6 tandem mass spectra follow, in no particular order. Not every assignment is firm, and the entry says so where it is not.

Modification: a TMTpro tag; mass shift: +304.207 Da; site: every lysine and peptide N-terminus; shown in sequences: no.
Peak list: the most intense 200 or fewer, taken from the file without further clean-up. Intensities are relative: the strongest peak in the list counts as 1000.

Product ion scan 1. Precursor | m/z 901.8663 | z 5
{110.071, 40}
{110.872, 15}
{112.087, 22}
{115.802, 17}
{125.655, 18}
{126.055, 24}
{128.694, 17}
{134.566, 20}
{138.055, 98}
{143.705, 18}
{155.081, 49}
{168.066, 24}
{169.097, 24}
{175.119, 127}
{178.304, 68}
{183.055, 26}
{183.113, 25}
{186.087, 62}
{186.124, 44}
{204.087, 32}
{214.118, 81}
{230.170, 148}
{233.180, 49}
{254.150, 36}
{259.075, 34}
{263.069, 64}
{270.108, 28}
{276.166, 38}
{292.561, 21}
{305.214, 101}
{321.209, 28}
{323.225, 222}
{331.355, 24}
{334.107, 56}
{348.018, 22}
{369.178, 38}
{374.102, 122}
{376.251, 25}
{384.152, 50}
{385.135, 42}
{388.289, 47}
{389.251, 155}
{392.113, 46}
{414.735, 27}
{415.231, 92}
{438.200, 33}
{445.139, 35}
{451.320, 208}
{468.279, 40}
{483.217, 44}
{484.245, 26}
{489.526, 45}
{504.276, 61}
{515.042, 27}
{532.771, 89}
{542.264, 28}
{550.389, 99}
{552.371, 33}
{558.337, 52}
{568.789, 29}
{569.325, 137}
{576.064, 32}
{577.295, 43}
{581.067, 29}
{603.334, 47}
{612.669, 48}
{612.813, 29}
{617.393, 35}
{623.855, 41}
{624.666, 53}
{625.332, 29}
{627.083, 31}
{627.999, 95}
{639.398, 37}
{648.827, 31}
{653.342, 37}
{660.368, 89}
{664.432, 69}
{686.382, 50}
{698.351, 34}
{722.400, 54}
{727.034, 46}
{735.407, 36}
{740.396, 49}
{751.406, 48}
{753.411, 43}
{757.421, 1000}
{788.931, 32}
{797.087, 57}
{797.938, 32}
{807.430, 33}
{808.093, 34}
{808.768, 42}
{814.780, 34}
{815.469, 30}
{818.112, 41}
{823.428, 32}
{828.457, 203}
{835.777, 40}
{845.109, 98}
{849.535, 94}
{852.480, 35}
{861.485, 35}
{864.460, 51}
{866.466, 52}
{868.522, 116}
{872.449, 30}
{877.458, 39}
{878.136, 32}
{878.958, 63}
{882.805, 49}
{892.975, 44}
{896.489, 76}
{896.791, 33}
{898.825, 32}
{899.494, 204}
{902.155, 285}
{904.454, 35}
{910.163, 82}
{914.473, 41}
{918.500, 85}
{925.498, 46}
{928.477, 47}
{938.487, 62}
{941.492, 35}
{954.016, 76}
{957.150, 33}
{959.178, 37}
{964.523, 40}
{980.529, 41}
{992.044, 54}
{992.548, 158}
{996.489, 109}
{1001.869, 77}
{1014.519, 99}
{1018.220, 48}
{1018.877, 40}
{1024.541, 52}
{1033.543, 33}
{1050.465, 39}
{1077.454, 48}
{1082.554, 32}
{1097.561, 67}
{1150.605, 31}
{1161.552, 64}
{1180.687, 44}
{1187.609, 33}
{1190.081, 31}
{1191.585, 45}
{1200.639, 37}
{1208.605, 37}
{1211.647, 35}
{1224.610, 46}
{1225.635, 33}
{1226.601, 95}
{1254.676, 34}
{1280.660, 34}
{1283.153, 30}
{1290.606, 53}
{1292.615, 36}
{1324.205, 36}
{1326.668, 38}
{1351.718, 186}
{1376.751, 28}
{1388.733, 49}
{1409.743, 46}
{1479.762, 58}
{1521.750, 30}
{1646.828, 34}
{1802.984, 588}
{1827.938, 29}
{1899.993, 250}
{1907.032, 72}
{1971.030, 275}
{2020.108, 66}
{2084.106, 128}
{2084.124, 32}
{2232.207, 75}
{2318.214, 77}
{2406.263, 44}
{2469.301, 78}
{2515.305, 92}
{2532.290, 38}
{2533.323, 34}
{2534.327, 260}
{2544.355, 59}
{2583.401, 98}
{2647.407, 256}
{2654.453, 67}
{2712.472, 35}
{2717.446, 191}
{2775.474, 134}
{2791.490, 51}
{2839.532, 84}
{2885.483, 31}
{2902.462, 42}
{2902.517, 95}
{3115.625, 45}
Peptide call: no peptide assigned

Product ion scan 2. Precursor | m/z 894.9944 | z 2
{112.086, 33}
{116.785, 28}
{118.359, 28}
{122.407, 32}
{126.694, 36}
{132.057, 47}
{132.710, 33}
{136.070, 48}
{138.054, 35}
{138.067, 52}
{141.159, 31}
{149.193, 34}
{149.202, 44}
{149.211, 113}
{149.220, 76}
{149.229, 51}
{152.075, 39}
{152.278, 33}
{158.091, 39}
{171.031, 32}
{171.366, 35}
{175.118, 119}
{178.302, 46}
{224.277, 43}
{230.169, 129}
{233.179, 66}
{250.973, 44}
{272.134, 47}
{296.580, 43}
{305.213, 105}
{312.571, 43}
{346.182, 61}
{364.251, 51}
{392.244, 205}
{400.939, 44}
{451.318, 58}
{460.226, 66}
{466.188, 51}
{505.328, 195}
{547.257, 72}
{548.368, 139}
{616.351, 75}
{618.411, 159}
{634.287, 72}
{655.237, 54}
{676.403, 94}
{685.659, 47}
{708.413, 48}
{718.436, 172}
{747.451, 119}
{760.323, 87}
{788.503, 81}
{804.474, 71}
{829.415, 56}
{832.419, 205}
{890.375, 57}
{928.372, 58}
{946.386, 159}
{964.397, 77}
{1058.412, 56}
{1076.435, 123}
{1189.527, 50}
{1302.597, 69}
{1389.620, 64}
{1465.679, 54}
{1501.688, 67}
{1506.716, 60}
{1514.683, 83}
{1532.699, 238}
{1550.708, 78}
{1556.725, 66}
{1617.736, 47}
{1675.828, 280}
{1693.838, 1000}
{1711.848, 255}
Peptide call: not identified

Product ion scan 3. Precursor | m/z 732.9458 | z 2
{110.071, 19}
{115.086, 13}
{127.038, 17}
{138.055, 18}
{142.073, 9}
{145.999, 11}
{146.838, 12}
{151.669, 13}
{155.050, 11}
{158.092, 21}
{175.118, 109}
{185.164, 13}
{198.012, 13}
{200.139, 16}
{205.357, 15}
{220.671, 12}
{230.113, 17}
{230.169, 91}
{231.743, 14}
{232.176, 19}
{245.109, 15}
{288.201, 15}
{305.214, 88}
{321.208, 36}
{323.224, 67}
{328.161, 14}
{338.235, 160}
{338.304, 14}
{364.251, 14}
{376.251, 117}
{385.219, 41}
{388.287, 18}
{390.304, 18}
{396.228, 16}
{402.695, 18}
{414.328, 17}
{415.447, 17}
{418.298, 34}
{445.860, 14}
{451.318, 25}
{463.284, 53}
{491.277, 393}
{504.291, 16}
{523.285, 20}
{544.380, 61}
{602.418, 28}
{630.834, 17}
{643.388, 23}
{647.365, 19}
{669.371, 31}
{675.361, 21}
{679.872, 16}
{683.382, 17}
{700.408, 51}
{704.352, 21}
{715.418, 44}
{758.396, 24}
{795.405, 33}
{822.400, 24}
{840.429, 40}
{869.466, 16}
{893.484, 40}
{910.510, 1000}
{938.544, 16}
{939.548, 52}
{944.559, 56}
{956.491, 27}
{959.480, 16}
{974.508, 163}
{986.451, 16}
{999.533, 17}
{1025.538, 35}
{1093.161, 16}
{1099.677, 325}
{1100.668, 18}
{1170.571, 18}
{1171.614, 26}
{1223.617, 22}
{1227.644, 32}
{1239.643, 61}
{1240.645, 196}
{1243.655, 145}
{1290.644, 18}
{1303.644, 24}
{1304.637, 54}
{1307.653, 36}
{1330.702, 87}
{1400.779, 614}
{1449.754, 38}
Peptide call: no confident match

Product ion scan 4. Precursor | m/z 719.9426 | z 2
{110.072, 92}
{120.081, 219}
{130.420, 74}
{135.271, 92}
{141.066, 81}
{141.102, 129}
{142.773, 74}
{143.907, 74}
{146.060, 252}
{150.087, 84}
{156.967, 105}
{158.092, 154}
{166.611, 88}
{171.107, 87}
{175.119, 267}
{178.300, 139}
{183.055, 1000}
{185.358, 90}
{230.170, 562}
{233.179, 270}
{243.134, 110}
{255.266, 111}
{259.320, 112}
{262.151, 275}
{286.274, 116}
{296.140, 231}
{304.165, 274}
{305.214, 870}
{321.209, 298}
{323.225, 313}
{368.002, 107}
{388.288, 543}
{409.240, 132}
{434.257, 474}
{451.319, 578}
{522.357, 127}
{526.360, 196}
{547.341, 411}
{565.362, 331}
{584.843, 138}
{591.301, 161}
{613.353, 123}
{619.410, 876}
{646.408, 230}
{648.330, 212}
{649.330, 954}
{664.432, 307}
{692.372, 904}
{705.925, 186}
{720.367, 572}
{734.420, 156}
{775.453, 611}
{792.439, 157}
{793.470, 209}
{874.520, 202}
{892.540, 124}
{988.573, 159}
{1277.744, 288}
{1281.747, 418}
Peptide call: EIVEVNK - fairly high, 90%
PTMs: only the fixed ones
Precursor mass error: +1.3 ppm
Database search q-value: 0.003
Order not fixed by the main ion series: none
Assigned peaks:
  305.21 whole tag
  434.26 b1
  451.32 y1
  547.34 b2
  565.36 y2
  646.41 b3
  664.43 y3
  775.45 b4
  793.47 y4
  874.52 b5
  892.54 y5

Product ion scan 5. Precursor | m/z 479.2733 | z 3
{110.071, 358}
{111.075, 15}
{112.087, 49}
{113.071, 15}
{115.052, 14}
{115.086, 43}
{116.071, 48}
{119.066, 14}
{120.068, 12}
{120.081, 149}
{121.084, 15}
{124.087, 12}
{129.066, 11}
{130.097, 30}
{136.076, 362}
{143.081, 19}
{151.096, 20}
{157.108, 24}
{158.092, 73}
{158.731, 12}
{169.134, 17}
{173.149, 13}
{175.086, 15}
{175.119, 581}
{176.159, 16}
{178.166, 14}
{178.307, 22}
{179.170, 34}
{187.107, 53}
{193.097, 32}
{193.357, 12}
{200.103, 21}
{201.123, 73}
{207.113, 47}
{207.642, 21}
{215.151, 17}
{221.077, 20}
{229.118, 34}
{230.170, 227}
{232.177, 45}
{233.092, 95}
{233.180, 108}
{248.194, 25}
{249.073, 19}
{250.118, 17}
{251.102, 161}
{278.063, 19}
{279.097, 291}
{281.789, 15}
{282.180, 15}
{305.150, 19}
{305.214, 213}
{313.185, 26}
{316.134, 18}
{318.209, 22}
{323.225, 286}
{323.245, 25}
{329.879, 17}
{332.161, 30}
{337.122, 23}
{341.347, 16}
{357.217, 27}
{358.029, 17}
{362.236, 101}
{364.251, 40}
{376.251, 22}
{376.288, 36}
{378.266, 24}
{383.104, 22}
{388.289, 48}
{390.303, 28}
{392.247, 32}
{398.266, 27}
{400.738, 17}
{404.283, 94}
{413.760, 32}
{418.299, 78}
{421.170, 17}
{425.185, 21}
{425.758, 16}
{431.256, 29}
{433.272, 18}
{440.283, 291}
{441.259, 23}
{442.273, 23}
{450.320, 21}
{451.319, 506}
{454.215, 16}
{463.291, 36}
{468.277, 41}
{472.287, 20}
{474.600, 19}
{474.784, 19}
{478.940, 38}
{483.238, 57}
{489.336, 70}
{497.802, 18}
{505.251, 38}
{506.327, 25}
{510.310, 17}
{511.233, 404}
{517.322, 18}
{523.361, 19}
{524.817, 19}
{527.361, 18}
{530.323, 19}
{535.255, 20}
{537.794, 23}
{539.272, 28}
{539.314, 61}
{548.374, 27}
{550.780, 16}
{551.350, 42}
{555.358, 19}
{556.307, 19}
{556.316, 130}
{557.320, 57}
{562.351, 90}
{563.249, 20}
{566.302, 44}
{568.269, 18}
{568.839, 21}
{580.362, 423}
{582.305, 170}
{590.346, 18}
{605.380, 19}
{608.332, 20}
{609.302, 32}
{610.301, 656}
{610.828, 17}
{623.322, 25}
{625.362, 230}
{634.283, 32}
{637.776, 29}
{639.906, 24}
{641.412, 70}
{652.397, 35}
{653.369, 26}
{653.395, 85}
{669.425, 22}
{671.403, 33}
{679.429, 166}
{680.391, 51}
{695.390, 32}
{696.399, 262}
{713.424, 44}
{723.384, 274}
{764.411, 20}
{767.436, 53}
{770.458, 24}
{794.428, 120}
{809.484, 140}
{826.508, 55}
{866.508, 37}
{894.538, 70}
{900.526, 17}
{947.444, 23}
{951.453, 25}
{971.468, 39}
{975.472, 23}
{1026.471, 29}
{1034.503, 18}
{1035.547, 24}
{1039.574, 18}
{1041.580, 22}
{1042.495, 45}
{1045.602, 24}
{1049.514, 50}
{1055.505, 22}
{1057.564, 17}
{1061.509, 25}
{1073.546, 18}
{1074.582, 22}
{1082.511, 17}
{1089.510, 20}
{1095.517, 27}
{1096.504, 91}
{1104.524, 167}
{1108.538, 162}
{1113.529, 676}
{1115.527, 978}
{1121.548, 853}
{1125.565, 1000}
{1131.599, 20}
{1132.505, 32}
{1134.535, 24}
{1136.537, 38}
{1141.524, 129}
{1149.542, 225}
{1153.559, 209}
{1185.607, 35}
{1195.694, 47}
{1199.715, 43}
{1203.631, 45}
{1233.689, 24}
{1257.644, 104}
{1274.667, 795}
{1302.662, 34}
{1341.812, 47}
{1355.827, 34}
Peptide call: no confident match

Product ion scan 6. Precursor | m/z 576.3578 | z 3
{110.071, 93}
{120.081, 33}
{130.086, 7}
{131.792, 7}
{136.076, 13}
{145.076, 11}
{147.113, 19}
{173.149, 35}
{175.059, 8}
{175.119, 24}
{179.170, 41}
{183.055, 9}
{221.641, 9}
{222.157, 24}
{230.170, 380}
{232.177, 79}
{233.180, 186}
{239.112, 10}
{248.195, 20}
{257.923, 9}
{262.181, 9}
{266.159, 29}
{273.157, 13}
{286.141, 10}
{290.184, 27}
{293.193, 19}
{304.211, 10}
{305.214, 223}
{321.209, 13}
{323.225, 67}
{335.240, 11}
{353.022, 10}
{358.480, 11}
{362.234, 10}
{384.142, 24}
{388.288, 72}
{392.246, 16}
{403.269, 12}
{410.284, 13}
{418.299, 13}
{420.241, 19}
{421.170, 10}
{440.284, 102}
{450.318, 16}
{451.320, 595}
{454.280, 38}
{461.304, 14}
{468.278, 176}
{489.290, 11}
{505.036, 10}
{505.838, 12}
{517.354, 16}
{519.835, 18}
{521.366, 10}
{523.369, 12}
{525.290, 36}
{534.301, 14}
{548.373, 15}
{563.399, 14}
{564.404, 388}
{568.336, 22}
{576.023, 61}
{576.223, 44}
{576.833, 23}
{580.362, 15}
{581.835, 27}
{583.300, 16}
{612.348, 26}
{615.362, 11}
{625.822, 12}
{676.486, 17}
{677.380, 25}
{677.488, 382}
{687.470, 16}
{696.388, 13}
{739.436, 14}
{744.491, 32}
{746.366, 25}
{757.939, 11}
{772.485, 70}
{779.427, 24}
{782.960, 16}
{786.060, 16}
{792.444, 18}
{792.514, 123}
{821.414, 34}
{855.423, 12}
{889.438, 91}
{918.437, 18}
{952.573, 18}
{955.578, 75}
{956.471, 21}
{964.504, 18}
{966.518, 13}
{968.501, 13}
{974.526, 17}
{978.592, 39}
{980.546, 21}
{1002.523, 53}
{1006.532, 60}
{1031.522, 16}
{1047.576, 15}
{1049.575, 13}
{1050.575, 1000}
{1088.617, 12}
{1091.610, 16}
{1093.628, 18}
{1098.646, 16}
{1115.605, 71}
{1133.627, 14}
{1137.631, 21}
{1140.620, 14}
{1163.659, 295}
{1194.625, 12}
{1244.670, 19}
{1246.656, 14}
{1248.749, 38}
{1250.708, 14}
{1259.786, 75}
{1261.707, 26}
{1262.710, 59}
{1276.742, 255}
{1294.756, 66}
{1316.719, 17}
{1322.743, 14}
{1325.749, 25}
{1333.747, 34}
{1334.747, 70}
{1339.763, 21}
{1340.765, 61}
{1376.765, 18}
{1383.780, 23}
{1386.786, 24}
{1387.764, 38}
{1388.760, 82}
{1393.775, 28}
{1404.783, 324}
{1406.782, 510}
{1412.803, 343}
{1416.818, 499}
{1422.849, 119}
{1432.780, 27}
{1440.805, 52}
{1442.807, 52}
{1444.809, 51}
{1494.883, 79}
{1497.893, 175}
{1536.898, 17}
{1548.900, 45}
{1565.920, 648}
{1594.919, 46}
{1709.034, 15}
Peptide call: unknown

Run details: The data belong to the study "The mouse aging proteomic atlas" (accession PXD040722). The biological material was derived from Mus musculus. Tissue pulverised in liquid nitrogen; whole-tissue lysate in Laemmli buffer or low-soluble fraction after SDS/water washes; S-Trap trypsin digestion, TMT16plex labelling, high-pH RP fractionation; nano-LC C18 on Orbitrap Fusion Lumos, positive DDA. Peptides were generated by digestion with trypsin. The measurements were made on Orbitrap Fusion Lumos.